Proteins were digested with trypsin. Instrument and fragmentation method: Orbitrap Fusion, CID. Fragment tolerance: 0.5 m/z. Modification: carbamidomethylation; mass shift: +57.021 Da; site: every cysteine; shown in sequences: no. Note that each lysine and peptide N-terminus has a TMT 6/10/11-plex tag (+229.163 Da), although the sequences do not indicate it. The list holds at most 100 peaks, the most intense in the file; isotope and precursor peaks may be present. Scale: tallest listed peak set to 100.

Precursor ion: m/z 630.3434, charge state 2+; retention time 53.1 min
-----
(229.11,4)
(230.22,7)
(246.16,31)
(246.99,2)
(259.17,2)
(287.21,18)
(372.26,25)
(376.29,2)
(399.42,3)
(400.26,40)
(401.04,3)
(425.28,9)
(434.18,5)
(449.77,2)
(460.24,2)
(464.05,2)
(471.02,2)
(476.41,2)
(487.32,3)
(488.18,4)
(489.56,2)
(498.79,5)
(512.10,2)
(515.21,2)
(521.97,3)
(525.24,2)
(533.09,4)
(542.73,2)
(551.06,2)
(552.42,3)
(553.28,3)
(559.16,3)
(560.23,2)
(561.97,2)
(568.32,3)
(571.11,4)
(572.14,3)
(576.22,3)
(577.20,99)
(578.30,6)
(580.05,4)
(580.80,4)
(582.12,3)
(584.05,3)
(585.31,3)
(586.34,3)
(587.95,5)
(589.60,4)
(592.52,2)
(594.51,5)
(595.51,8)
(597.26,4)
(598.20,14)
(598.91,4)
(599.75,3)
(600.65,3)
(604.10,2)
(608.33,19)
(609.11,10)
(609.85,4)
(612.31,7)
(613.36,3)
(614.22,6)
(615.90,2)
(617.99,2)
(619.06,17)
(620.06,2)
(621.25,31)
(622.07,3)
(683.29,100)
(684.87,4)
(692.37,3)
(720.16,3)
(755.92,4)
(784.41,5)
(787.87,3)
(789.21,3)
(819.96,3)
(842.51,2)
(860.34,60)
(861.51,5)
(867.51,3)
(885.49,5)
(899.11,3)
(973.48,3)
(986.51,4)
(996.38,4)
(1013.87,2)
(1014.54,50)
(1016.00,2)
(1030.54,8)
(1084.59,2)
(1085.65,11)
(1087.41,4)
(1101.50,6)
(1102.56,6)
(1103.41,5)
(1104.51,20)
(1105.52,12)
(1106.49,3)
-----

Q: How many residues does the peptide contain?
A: Length: 10 residues.

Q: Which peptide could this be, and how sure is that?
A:
1. GLPADTTEAR (secure, 99%)

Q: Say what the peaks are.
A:
y(2)-NH3 229.11
y(2) 246.16
a(1) 259.17
b(1) 287.21
a(2) 372.26
b(2) 400.26
b(4) 568.32
y(5) 577.20
y(5) iso1 578.30
prec-H2O(2+) 621.25
b(5) 683.29
y(6) 692.37
b(6) 784.41
y(8) 860.34
y(8) iso1 861.51
b(7)-H2O 867.51
b(7) 885.49
y(9) 973.48
b(8) 1014.54
b(9) 1085.65

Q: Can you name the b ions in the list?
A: b1, b2, b4, b5, b6, b7, b8 and b9.

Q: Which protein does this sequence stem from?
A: Ribosome production factor 1 (PAPYR_6219, A0ABQ8UI52), residues 377 to 386.